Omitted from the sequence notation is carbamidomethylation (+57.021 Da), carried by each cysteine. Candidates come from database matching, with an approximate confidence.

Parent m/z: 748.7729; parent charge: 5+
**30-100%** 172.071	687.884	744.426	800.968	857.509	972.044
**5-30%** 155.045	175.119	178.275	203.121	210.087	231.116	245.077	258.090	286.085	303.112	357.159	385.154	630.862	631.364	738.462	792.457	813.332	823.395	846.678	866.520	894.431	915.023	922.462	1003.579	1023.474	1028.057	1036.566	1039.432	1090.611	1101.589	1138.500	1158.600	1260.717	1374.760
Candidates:
1. GNMVVLVHDSGDAEDEENDILLNGLSHQSHLILR: 0.90
Mods: none | Theoretical neutral mass: 3738.8272 Da | Error: +0.3 ppm | Stretches of unproven order: G1-N2, V4-E14, D15-E16, G24-L25, S29-L33
Fragment matches:
  155.045 b2-NH3+
  172.071 b2+
  175.119 y1+
  203.121 int(MV-CO)
  231.116 int(MV)
  245.077 int(ED)
  286.085 b3-NH3+
  303.112 b3+
  385.154 b4-NH3+
  630.862 y11++
  631.364 y11++ M+1
  687.884 y12++
  738.462 y6+
  744.426 y13++
  792.457 y14-NH3++
  800.968 y14++
  857.509 y15++
  866.520 y7+
  915.023 y16++
  972.044 y17++
  1003.579 y8+
  1028.057 y18-NH3++
  1036.566 y18++
  1090.611 y9+
  1158.600 y20++
  1260.717 y11+
  1374.760 y12+

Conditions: Protease: trypsin. Acquired on Orbitrap Fusion Lumos.